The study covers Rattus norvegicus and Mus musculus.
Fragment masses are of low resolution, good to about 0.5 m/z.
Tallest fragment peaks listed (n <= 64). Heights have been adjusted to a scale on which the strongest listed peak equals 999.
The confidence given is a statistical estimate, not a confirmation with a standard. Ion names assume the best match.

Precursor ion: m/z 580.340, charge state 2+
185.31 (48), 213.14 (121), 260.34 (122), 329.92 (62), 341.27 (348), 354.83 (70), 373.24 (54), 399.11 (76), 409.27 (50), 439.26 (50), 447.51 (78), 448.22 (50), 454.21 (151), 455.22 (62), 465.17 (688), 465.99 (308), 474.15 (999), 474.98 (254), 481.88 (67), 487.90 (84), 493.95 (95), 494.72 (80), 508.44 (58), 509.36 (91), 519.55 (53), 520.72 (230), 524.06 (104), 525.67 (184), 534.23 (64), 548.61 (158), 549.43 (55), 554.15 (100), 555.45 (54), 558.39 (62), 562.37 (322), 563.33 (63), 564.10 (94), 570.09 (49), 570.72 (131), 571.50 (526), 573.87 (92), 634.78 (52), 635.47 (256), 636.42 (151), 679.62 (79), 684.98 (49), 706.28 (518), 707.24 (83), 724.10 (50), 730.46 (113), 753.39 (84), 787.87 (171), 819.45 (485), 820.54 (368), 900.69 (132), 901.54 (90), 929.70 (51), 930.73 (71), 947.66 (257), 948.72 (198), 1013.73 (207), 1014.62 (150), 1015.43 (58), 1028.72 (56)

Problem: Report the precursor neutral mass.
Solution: Mass (neutral) 1158.665 Da, computed as (m/z − 1.00728) × 2.

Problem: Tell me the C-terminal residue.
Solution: Lysine, i.e. K.

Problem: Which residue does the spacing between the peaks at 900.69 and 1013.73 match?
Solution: Gap 113.04: leucine or isoleucine (L/I), residue mass 113.08.

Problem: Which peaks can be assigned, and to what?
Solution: y2 (260.34) | y3 (373.24) | y5 (635.47) | y6 (706.28) | y7 (819.45) | y8 (947.66) | y8++ (474.15) | y9++ (524.06) | b2 (213.14) | b3 (341.27) | b4 (454.21) | b5 (525.67) | b8 (900.69) | b9 (1013.73) | y8-H2O (929.70) | y8-NH3 (930.73) | y9-H2O (1028.72) | b5-NH3 (508.44) | a2 (185.31) | prec-H2O++ (571.50) | b4 13C (455.22) | y6 13C (707.24) | b8 13C (901.54) | y8 13C (948.72) | b9 13C (1014.62)

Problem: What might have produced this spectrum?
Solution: LVQLADM[+15.9949]LLK
Certainty: 99%
Competing matches: none found

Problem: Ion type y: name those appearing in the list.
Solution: y2, y3, y5, y6, y7, y8 and y9.